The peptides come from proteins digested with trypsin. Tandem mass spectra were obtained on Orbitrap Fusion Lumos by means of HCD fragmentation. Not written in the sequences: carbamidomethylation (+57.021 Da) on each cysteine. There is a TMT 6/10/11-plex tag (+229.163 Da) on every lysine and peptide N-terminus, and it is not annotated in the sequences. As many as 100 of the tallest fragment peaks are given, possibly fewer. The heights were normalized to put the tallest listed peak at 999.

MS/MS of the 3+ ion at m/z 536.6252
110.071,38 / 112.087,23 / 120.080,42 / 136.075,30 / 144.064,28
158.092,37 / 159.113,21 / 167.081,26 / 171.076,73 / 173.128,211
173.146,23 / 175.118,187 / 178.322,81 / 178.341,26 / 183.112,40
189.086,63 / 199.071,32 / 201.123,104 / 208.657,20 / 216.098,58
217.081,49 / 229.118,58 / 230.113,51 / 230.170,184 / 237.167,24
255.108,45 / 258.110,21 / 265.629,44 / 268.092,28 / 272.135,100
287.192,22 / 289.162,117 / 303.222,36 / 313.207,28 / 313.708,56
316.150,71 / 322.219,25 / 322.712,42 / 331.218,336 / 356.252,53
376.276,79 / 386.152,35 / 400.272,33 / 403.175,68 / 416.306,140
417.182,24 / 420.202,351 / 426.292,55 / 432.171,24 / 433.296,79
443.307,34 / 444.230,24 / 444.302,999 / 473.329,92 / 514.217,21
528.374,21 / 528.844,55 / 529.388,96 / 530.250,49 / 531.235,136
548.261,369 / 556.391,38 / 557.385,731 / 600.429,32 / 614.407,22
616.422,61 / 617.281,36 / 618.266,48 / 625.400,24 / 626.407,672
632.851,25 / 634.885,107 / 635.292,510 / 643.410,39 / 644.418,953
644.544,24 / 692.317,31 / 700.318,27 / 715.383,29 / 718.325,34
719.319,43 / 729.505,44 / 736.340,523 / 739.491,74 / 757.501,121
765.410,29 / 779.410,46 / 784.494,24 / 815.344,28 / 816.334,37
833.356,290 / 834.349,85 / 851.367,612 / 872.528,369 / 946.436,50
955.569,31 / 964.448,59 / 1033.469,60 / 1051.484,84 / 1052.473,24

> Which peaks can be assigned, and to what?
175.118 → y(1)
289.162 → y(2)
420.202 → y(3)
548.261 → y(4)
635.292 → y(5)
736.340 → y(6)
851.367 → y(7)
964.448 → y(8)
1051.484 → y(9)
331.218 → b(1)
444.302 → b(2)
557.385 → b(3)
644.418 → b(4)
757.501 → b(5)
872.528 → b(6)
158.092 → y(1)-NH3
272.135 → y(2)-NH3
403.175 → y(3)-NH3
530.250 → y(4)-H2O
531.235 → y(4)-NH3
617.281 → y(5)-H2O
618.266 → y(5)-NH3
718.325 → y(6)-H2O
719.319 → y(6)-NH3
833.356 → y(7)-H2O
417.182 → y(7)-H2O^2
946.436 → y(8)-H2O
1033.469 → y(9)-H2O
426.292 → b(2)-H2O
626.407 → b(4)-H2O
739.491 → b(5)-H2O
955.569 → b(7)-H2O
303.222 → a(1)
416.306 → a(2)
529.388 → a(3)
616.422 → a(4)
729.505 → a(5)
171.076 → internal TS-H2O
173.128 → internal IS-CO
183.112 → internal IS-H2O
189.086 → internal TS
199.071 → internal DT-H2O
201.123 → internal IS
216.098 → internal SQ
217.081 → internal DT
229.118 → internal LD
316.150 → internal SLD
432.171 → internal DTSQ
112.087 → immonium R-NH3
230.170 → tag ion

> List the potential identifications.
TIISLDTSQMNR, confident, 99%